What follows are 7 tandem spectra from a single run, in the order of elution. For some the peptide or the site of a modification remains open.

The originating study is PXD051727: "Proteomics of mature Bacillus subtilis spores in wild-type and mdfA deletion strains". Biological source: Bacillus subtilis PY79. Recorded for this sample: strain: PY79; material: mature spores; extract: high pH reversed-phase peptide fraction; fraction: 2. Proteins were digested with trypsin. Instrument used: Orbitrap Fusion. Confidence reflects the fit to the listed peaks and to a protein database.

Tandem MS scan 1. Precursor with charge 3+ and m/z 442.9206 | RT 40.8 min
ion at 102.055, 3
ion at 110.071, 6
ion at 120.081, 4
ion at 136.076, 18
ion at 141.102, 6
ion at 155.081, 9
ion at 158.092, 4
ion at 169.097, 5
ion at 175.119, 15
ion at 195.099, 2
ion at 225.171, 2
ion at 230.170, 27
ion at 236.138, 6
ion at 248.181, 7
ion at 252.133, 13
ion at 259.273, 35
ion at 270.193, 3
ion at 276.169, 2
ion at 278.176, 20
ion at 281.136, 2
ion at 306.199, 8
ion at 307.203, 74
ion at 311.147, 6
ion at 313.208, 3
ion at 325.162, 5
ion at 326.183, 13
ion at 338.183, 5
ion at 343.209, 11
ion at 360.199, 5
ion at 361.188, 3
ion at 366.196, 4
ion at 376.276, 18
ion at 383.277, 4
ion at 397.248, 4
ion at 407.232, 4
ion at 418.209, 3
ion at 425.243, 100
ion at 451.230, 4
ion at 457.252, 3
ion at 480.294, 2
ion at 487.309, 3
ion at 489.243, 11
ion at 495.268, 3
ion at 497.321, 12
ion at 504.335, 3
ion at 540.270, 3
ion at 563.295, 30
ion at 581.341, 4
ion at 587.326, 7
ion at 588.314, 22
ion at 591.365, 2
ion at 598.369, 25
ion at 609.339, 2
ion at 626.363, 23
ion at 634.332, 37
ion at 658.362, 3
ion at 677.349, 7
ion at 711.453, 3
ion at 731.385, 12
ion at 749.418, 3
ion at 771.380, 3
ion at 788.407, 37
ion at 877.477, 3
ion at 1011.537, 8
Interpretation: RLLNEIVENAR (prob. 90%)
Fragment annotation: [(102.055, "imm E"), (158.092, "y1-NH3"), (175.119, "y1"), (270.193, "b2"), (360.199, "y3"), (383.277, "b3"), (480.294, "b4-NH3"), (489.243, "y4"), (497.321, "b4"), (588.314, "y5"), (598.369, "a5"), (609.339, "b5-NH3"), (626.363, "b5")]

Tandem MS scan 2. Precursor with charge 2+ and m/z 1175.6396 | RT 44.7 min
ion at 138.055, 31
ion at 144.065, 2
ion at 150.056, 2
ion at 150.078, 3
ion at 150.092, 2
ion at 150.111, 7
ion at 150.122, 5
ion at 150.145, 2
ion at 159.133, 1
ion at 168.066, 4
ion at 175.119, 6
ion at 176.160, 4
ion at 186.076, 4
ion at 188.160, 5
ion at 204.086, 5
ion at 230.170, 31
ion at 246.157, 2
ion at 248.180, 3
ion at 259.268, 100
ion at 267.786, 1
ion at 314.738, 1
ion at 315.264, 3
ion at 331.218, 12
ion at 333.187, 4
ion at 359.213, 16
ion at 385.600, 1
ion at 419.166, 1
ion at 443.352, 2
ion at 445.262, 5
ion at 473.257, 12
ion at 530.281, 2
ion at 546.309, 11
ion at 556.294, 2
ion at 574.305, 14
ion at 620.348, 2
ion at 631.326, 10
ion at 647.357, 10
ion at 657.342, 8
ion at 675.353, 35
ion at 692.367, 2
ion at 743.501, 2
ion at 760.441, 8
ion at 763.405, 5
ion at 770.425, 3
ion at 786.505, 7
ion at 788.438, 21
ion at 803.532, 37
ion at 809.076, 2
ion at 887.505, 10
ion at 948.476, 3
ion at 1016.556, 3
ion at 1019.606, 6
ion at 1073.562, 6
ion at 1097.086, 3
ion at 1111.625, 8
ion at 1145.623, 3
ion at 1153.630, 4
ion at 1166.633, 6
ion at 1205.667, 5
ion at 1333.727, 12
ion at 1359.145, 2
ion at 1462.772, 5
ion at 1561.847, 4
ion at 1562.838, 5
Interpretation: [+229.1629]-ENTTIVEGAGETDK[+229.1629]ISAR with an M+1 precursor (prob. 99%)
Fragment annotation: [(175.119, "y1"), (230.170, "whole tag"), (246.157, "y2"), (331.218, "a1"), (333.187, "y3"), (359.213, "b1"), (445.262, "a2"), (473.257, "b2"), (546.309, "a3"), (556.294, "b3-H2O"), (574.305, "b3"), (647.357, "a4"), (657.342, "b4-H2O"), (675.353, "b4"), (760.441, "a5"), (770.425, "b5-H2O"), (786.505, "y5-NH3"), (788.438, "b5"), (803.532, "y5"), (887.505, "b6"), (1016.556, "b7"), (1019.606, "y7"), (1073.562, "b8"), (1166.633, "parent-NH3++"), (1205.667, "y9"), (1333.727, "y11"), (1462.772, "y12"), (1561.847, "y13"), (1562.838, "y13 iso1")]

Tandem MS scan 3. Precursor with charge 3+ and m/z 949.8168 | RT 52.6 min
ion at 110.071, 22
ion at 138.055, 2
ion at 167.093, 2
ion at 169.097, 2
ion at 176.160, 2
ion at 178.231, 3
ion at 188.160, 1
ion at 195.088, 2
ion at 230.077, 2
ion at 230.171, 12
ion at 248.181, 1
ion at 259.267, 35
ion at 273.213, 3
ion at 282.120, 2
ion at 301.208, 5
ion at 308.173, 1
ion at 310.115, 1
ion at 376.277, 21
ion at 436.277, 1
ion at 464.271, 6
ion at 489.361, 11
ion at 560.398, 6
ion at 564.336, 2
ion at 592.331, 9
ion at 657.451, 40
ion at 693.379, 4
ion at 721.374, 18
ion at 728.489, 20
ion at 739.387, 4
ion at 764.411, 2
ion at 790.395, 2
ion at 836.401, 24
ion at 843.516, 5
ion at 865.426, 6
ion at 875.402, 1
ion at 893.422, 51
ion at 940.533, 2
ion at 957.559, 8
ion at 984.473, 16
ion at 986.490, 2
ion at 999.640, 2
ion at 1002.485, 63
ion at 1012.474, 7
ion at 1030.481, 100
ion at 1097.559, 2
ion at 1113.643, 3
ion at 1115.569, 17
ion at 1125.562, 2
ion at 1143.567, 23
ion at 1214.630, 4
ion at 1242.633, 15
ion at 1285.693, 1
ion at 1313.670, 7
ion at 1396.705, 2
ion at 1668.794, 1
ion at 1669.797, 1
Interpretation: [+229.1629]-AYQEN[+0.9840]GHIVAM[+15.9949]TGDGVNDAPAIK[+229.1629] with an M+1 precursor (prob. 90%)
Fragment annotation: [(110.071, "imm H"), (167.093, "int(GH-CO)"), (169.097, "int(AP)"), (195.088, "int(GH)"), (230.077, "int(ND)"), (230.171, "whole tag"), (273.213, "a1"), (301.208, "b1"), (308.173, "int(GHI)"), (310.115, "int(N[+0.9840]GH)"), (376.277, "y1"), (436.277, "a2"), (464.271, "b2"), (489.361, "y2"), (560.398, "y3"), (564.336, "a3"), (592.331, "b3"), (657.451, "y4"), (693.379, "a4"), (721.374, "b4"), (728.489, "y5"), (836.401, "b5"), (843.516, "y6"), (865.426, "a6"), (893.422, "b6"), (940.533, "y7-NH3"), (957.559, "y7"), (1002.485, "a7"), (1012.474, "b7-H2O"), (1030.481, "b7"), (1113.643, "y9"), (1115.569, "a8"), (1125.562, "b8-H2O"), (1143.567, "b8"), (1242.633, "b9"), (1285.693, "y11"), (1313.670, "b10"), (1396.705, "b11-CH4SO"), (1669.797, "b14-CH4SO")]

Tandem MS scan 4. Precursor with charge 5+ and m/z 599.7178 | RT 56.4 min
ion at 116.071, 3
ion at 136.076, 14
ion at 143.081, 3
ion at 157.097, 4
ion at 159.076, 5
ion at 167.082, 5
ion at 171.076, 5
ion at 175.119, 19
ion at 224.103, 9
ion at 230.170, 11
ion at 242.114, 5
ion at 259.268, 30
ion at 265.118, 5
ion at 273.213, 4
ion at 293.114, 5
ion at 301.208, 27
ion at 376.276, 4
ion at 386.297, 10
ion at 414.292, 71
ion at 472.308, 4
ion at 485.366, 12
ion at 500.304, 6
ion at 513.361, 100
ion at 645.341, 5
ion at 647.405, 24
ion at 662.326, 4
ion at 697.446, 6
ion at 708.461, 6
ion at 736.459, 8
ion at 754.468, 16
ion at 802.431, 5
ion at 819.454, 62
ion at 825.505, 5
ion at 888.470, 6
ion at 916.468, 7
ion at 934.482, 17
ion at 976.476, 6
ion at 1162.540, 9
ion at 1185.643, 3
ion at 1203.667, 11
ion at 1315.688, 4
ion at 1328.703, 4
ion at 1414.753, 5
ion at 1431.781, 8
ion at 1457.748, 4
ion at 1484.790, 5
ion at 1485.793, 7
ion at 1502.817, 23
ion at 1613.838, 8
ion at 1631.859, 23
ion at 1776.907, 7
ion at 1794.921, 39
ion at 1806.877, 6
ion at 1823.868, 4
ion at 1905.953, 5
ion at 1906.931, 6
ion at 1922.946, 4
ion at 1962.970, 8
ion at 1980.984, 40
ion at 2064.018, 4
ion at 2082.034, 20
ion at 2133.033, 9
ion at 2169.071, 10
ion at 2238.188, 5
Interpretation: [+229.1629]-ALVPSGASTGEYEAVELRDGDK[+229.1629]DR with an M+1 precursor (prob. 99%)
Fragment annotation: [(136.076, "imm Y"), (159.076, "int(AS)"), (175.119, "y1"), (224.103, "int(PSG-H2O)"), (230.170, "whole tag"), (242.114, "int(PSG)"), (265.118, "int(EY-CO)"), (273.213, "a1"), (293.114, "int(EY)"), (301.208, "b1"), (386.297, "a2"), (414.292, "b2"), (485.366, "a3"), (513.361, "b3"), (645.341, "int(DGDK[+229.1629])"), (647.405, "y3"), (697.446, "b5"), (736.459, "b6-H2O"), (754.468, "b6"), (802.431, "y5-NH3"), (819.454, "y5"), (825.505, "b7"), (916.468, "y6-H2O"), (934.482, "y6"), (1203.667, "y8"), (1315.688, "y9-NH3"), (1414.753, "y10-NH3"), (1431.781, "y10"), (1485.793, "y11-NH3"), (1502.817, "y11"), (1613.838, "y12-H2O"), (1631.859, "y12"), (1776.907, "y13-H2O"), (1794.921, "y13"), (1905.953, "y14-H2O"), (1906.931, "y14-NH3"), (1962.970, "y15-H2O"), (1980.984, "y15"), (2064.018, "y16-H2O"), (2082.034, "y16"), (2169.071, "y17")]

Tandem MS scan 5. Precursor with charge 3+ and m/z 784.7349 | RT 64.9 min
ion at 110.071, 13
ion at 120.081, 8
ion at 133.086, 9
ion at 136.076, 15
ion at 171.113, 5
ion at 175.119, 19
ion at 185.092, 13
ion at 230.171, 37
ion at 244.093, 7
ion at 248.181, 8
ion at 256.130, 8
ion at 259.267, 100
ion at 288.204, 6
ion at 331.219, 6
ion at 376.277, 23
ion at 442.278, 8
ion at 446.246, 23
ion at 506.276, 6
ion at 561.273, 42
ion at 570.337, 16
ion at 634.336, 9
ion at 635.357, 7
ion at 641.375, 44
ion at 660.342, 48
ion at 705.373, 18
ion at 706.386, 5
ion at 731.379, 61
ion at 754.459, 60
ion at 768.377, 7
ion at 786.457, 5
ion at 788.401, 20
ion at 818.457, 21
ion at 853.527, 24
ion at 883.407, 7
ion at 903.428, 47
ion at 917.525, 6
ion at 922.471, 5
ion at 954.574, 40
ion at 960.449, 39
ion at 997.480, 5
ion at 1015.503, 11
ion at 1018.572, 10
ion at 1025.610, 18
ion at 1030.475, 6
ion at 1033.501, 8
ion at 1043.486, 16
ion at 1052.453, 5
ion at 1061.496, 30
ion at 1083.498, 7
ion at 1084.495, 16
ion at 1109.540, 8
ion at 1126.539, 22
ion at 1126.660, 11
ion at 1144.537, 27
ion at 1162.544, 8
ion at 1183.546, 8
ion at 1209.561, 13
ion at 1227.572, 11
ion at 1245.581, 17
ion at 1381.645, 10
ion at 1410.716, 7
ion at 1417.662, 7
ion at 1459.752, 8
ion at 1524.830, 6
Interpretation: [+229.1629]-TN[+0.9840]DVAGDGTTTATVLAQAM[+15.9949]IR (prob. 99%)
Fragment annotation: [(171.113, "int(VA)"), (175.119, "y1"), (230.171, "whole tag"), (244.093, "int(AGD)"), (288.204, "y2"), (331.219, "b1"), (442.278, "y4-CH4SO"), (446.246, "b2"), (506.276, "y4"), (561.273, "b3"), (570.337, "y5-CH4SO"), (634.336, "y5"), (641.375, "y6-CH4SO"), (660.342, "b4"), (705.373, "y6"), (731.379, "b5"), (754.459, "y7-CH4SO"), (788.401, "b6"), (818.457, "y7"), (853.527, "y8-CH4SO"), (903.428, "b7"), (917.525, "y8"), (954.574, "y9-CH4SO"), (960.449, "b8"), (1018.572, "y9"), (1025.610, "y10-CH4SO"), (1033.501, "a9"), (1043.486, "b9-H2O"), (1061.496, "b9"), (1126.660, "y11-CH4SO"), (1144.537, "b10-H2O"), (1162.544, "b10"), (1245.581, "b11-H2O"), (1417.662, "b13-H2O")]

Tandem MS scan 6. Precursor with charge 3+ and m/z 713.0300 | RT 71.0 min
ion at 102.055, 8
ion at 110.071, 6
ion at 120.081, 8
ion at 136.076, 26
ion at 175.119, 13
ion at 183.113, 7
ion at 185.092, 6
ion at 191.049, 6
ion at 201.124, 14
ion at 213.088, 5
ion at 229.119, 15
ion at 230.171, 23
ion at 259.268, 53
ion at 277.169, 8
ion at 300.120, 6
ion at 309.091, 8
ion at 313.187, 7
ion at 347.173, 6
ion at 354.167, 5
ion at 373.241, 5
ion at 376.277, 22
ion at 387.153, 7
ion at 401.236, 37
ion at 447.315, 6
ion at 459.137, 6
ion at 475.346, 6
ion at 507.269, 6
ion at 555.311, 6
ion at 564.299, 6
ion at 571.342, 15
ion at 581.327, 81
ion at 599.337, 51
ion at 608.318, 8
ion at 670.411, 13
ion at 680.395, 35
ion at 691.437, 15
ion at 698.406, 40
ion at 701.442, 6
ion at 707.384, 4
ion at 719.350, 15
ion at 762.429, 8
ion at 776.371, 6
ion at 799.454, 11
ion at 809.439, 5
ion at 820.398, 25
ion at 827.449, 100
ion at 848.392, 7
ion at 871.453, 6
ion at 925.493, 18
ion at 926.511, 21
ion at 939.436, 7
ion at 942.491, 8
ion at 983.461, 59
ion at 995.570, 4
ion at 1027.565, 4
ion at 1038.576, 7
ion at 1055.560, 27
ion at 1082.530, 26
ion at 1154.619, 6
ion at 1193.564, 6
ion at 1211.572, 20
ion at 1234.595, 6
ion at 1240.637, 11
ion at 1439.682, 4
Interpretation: [+229.1629]-GNPTVEVEVYTE[-18.0106]TGAFGR (prob. 75%); or [+229.1629]-GNPTVEVEVYT[-18.0106]ETGAFGR (prob. 10%); or other (prob. 15%)
Same sequence; the site is what is uncertain.
Fragment annotation (first sequence): [(102.055, "imm E"), (120.081, "imm F"), (136.076, "imm Y"), (175.119, "y1"), (183.113, "int(TV-H2O)"), (185.092, "int(TE[-18.0106]-CO)"), (201.124, "int(TV)"), (213.088, "int(TE[-18.0106])"), (229.119, "int(VE)"), (230.171, "whole tag"), (373.241, "a2"), (401.236, "b2"), (507.269, "y5"), (571.342, "a4"), (581.327, "b4-H2O"), (599.337, "b4"), (608.318, "y6"), (670.411, "a5"), (680.395, "b5-H2O"), (698.406, "b5"), (719.350, "y7"), (799.454, "a6"), (809.439, "b6-H2O"), (820.398, "y8"), (827.449, "b6"), (926.511, "b7"), (983.461, "y9"), (1027.565, "a8"), (1055.560, "b8"), (1082.530, "y10"), (1154.619, "b9"), (1193.564, "y11-H2O"), (1211.572, "y11"), (1439.682, "y13")]

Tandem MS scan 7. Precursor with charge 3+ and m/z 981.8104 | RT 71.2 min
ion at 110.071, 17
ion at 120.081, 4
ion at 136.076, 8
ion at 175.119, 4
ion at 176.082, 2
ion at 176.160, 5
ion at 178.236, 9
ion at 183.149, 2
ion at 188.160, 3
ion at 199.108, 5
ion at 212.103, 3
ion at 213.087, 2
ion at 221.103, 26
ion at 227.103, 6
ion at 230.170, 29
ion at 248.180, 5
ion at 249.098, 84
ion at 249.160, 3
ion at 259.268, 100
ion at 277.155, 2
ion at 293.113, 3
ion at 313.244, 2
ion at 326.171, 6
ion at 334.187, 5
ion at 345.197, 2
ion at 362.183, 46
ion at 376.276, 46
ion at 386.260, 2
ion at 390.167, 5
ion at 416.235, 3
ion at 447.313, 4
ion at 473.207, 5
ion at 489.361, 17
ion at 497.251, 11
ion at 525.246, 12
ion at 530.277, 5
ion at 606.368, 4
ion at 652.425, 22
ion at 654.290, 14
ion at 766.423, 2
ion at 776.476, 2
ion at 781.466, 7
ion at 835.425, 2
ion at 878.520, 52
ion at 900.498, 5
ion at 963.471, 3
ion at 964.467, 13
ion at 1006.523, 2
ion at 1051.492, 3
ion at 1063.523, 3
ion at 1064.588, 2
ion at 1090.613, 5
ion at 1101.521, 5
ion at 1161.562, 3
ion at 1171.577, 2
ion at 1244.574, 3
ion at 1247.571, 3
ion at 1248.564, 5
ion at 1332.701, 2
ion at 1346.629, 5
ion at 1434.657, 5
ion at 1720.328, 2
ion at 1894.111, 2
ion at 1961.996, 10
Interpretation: [+229.1629]-N[+0.9840]ANFTGEHFADQEFDVNAVTEK[+229.1629] with an M+1 precursor (prob. 65%); or [+229.1629]-N[+0.9840]ANFTGEHFADQEFDVN[+0.9840]AVTEK[+229.1629] (prob. 15%); or other (prob. 20%)
Fragment annotation (first sequence): [(110.071, "imm H"), (120.081, "imm F"), (230.170, "whole tag"), (345.197, "b1"), (376.276, "y1"), (416.235, "b2"), (530.277, "b3"), (606.368, "y3"), (776.476, "y5"), (835.425, "b6"), (964.467, "b7"), (1101.521, "b8"), (1434.657, "b11")]